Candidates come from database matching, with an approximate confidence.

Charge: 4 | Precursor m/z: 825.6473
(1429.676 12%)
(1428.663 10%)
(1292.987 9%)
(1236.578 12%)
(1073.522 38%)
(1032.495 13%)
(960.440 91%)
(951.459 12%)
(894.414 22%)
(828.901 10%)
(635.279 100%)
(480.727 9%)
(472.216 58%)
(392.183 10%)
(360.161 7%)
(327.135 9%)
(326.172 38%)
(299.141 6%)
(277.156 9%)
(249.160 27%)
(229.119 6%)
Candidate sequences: {"RAEDYPIDLYYLMDLSYSMKDDLENVK": "90%"}
Mods: none | Elemental formula: C147H223N33O49S2 | Theoretical neutral mass: 3298.5414 Da | Intensity explained: 96% | Protein's organism: Mus musculus | Observed mass: 3298.560 Da | Order not shown by the fragments: R1-D4, P6-D8, Y11-L12, D14-L15, S16-K27
What each peak is: 229.119: internal-ID, 249.160: internal-LY-CO, 277.156: internal-LY, 299.141: internal-YY-CO, 326.172: internal-PID, 327.135: internal-YY, 360.161: internal-LMD, 392.183: internal-DLY, 472.216: b4, 480.727: b8^2+, 635.279: b5, 828.901: y14^2+, 894.414: y15^2+, 960.440: b8, 1032.495: y17^2+, 1073.522: b9, 1236.578: b10, 1428.663: y12, 1429.676: y12 M+1

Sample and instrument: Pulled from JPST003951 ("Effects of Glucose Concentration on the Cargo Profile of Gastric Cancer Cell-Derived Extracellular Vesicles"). Species: Mus musculus. Conditions of this sample: strain: GAN-KP gastric cancer cells; material: extracellular vesicles from conditioned medium. Proteins were cut into peptides with trypsin. Spectra from Q Exactive.